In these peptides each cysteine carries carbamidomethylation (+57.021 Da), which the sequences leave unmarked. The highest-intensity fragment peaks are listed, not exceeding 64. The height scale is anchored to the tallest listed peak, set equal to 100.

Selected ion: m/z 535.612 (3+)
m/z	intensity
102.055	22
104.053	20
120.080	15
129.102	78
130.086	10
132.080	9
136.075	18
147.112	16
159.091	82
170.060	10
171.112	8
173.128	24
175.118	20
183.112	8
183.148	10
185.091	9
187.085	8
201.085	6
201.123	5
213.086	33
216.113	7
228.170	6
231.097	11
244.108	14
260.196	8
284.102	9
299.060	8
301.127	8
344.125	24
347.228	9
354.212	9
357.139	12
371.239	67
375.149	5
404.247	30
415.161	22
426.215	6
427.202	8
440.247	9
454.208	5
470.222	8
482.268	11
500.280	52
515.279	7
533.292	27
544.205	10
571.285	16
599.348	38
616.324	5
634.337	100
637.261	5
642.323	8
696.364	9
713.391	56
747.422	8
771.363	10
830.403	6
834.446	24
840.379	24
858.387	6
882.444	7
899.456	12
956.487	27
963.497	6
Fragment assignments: y1 at 147.112 | y2 at 260.196 | y3 at 347.228 | y4 at 404.247 | y5 at 533.292 | y6 at 634.337 | y7 at 747.422 | y8 at 834.446 | y9 at 963.497 | b2 at 228.170 | b4 at 440.247 | b5 at 571.285 | b6 at 642.323 | b7 at 771.363 | b8 at 858.387 | y1-H2O at 129.102 | y1-NH3 at 130.086 | y5-H2O at 515.279 | y6-H2O at 616.324 | b8-H2O at 840.379 | a8 at 830.403 | int PDM at 344.125 | int TEGS at 375.149 | int PDMA at 415.161 | int PDMAE at 544.205 | immonium E at 102.055 | immonium M at 104.053
Likeliest peptide: KVPDMAESITEGSLK
Assignment confidence: 99%
Could also be: nothing close
Mods: none
Bonds covered: 12 of 14
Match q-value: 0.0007
Measured neutral mass: 1603.814 Da
Cleavage: one end was not made by the enzyme

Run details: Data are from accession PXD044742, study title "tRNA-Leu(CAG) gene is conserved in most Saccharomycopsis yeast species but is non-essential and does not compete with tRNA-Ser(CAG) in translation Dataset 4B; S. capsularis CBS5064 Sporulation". Species: Saccharomycopsis capsularis. Sample details: strain: CBS 5064; material: cells; treatment: sporulation conditions; medium: YM agar; time: 24 days at 25 °C. Digest: trypsin. Analysis was carried out on Q Exactive. The software merged each recognised isotope cluster into one peak at charge 1.